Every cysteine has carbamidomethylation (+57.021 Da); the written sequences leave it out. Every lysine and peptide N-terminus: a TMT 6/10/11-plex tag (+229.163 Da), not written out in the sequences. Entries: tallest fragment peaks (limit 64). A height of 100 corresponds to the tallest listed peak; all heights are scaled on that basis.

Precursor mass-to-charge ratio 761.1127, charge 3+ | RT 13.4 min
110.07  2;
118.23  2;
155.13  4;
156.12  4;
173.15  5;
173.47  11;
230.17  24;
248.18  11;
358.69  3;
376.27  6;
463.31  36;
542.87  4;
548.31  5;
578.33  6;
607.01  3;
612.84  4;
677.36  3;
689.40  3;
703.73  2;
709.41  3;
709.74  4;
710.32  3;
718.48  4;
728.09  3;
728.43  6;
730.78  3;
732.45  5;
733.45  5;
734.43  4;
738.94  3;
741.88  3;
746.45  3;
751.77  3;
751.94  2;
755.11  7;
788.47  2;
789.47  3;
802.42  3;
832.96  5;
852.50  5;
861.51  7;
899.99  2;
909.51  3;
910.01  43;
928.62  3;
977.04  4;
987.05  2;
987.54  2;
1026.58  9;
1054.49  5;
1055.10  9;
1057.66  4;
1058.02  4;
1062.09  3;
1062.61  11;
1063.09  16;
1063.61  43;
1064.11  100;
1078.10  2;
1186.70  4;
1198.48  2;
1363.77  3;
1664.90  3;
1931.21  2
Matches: {"VKLEEECKN(deam)SK": "99%"}
Mods: deamidation on N9 | Precursor mass error: -0.3 ppm | Intensity explained: 31% | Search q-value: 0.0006 | Source protein: Cytochrome b-c1 complex subunit 6, mitochondrial (CTHT_0040770, G0SA26) | Position in protein: 74-84 | Protein's organism: Chaetomium thermophilum | Order not shown by the fragments: K2-L3, C7-K8
Fragment annotation: b9^2 910.01, y2 463.31, intact tag 230.17, p-H2O^3 755.11, y1 376.27, y3 578.33, b8^2 852.50, y5^2 548.31, b6 1186.70, y10^2 977.04, y6^2 612.84, b5 1057.66, b4 928.62, y7^2 677.36, y8^2 741.88

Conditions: Sample source (organism): Thermochaetoides thermophila. Sample details: strain: CGMCC 3.17990; material: mycelium; medium: CCM medium; time: 3 days growth; temperature: 30, 50 and 55 °C mixed in one TMT set; fraction: 14. The peptides result from digestion with trypsin. Mass spectrometer Q Exactive Plus, fragmentation HCD.